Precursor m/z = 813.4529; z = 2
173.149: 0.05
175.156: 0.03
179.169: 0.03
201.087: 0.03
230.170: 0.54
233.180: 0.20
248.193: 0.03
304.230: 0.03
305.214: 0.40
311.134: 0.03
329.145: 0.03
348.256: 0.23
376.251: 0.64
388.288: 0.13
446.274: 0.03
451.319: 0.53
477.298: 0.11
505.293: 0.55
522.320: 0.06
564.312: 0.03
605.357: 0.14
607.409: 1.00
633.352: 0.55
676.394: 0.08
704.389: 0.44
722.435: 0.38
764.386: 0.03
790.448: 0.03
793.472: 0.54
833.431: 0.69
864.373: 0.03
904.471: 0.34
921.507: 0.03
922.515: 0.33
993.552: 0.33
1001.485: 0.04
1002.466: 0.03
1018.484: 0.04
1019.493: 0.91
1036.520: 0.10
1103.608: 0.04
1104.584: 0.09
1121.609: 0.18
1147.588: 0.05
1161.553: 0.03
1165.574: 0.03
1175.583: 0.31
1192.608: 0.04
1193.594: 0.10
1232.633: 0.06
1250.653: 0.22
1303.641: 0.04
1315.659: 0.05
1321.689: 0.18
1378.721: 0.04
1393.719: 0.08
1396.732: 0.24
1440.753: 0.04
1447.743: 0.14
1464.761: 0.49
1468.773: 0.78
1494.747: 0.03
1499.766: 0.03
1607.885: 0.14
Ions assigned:
833.431	b5
376.251	b1
505.293	b2
633.352	b3
793.472	y4
451.319	y1
704.389	b4
305.214	cleaved tag
722.435	y3
904.471	b6
993.552	y6
922.515	y5
1175.583	b8
348.256	a1
1250.653	y8
1121.609	y7
605.357	a3
477.298	a2
1104.584	y7-NH3
676.394	a4
1232.633	y8-H2O
1147.588	a8
1103.608	y7-H2O
201.087	AE internal
311.134	EQA-H2O internal
329.145	EQA internal
Best candidate: [TMTpro]-AEQAEAE[Methyl]QK[TMTpro], good
Formula: C57[13C]14H118N14[15N]4O24 | Backbone bonds with an ion: 7 of 8 | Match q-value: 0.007 | Species: Mus musculus | Order not fixed by the main ion series: E7-Q8

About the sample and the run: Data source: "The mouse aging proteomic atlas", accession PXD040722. In terms of species, the sample is from Mus musculus. Recorded for this sample: strain: C57BL/6J; genotype: wild type; mixed in run: ages 6, 15, 24 and 30 months. For digestion, trypsin was used. Recorded on Orbitrap Fusion Lumos.